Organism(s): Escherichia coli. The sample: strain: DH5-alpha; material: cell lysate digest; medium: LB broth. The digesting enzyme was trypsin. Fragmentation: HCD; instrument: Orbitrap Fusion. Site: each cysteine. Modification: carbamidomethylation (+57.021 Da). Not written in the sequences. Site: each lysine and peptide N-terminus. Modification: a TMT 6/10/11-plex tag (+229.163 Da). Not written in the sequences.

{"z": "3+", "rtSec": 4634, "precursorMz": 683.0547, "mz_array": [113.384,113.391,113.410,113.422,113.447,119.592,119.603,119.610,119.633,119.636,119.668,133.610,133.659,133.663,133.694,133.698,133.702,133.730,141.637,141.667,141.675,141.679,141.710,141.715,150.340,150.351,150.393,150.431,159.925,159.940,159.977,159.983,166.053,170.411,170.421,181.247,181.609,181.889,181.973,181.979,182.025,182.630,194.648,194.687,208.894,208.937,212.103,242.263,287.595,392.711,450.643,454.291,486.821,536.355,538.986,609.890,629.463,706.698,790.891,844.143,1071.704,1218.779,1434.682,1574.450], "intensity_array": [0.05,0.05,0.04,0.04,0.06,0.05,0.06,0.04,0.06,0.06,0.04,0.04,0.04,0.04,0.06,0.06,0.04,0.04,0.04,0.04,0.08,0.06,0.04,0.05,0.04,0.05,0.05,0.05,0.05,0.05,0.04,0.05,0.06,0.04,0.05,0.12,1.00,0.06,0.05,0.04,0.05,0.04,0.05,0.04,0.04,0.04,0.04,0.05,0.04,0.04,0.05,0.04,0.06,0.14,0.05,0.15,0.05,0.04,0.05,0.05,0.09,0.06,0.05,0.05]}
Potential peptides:
1) KLNSAVFPGGQGGPLM[+15.9949] - weak, 45%
2) none of these - weak, 55%
Annotation:
m/z 166.053: y1
m/z 486.821: b5²⁺
m/z 1071.704: b6
m/z 536.355: b6²⁺
m/z 1218.779: b7
m/z 609.890: b7²⁺